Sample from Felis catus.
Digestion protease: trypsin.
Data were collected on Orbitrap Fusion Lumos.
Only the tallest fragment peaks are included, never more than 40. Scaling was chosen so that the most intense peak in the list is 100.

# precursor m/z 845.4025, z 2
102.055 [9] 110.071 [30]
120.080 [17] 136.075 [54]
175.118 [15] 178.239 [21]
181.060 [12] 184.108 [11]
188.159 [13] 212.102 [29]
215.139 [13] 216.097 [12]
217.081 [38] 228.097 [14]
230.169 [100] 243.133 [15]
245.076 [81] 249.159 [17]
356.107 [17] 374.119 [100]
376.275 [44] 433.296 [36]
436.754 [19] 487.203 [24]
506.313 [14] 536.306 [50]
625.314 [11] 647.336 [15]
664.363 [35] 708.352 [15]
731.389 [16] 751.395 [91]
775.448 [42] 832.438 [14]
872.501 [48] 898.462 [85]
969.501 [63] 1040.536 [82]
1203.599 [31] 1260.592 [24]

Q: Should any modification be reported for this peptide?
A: Yes, the peptide carries carbamidomethylation on C11 and a TMT 6/10/11-plex tag on K12.

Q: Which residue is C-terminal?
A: K, that is, lysine.

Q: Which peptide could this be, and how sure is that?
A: DEELYAAFSQC(cam)K(tmt), near certain, 99%

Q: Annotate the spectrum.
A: {"E immonium": 102.055, "F immonium": 120.080, "Y immonium": 136.075, "int(EL-CO)": 215.139, "int(SQ)": 216.097, "a2": 217.081, "intact tag": 230.169, "int(EL)": 243.133, "b2": 245.076, "b3-H2O": 356.107, "b3": 374.119, "y1": 376.275, "b4": 487.203, "y2": 536.306, "y3-NH3": 647.336, "y3": 664.363, "y4": 751.395, "y5": 898.462, "y6": 969.501, "y7": 1040.536, "y8": 1203.599}

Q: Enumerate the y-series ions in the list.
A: y1, y2, y3, y4, y5, y6, y7 and y8.

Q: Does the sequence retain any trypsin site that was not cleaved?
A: There are none.

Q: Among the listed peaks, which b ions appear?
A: b2, b3 and b4.